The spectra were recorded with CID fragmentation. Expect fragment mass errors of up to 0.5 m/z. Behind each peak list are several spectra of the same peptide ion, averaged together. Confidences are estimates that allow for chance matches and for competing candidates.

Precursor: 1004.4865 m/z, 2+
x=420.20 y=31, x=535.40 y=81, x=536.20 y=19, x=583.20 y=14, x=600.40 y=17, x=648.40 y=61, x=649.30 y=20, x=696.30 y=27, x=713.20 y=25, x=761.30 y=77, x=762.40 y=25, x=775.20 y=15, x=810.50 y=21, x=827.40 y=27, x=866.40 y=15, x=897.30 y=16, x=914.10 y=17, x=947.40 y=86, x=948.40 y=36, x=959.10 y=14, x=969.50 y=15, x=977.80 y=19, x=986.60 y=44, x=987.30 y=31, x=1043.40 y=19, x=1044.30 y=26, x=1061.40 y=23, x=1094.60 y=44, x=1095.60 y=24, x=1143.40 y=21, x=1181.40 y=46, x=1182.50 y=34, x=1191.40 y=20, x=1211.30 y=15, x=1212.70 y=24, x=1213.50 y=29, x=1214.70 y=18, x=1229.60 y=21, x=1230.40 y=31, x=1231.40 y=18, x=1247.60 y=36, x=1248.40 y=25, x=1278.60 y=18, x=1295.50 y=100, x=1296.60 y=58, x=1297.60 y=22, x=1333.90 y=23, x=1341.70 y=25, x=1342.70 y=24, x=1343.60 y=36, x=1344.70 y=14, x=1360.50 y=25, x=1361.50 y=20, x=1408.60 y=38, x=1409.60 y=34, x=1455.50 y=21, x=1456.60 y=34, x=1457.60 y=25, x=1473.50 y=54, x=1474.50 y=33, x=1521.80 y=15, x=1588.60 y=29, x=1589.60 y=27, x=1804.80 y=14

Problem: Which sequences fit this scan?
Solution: AANDDLLNSFWLLDSEKG [very high, 99%]

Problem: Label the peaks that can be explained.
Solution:
- 1295.50: y11
- 947.40: y8
- 535.40: y5
- 761.30: y7
- 648.40: y6 or y11²⁺
- 1296.60: y11 iso1
- 1473.50: b13
- 1181.40: y10
- 1094.60: y9
- 1408.60: y12
- 1247.60: b11
- 948.40: y8 iso1
- 1456.60: b13-NH3
- 1409.60: y12 iso1
- 1182.50: y10 iso1
- 1474.50: b13 iso1
- 420.20: y4
- 1588.60: b14
- 1589.60: b14 iso1
- 696.30: b7-NH3
- 827.40: b8
- 1044.30: b10-NH3
- 1360.50: b12
- 713.20: b7
- 1457.60: b13-NH3 iso1
- 762.40: y7 iso1
- 1248.40: b11 iso1
- 1095.60: y9 iso1
- 1061.40: b10
- 1455.50: b13-H2O
- 1229.60: b11-H2O
- 1361.50: b12 iso1
- 1043.40: b10-H2O
- 1278.60: y11-NH3
- 914.10: b9
- 600.40: b6
- 897.30: b9-NH3
- 1521.80: y13
- 1804.80: b16
- 583.20: b6-NH3

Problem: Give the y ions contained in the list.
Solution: y4, y5, y7, y8, y9, y10, y11, y12 and y13.

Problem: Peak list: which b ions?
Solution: b6, b7, b8, b9, b10, b11, b12, b13, b14 and b16.

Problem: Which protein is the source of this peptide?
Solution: Autonomous glycyl radical cofactor (grcA, P68066), residues 10 to 27.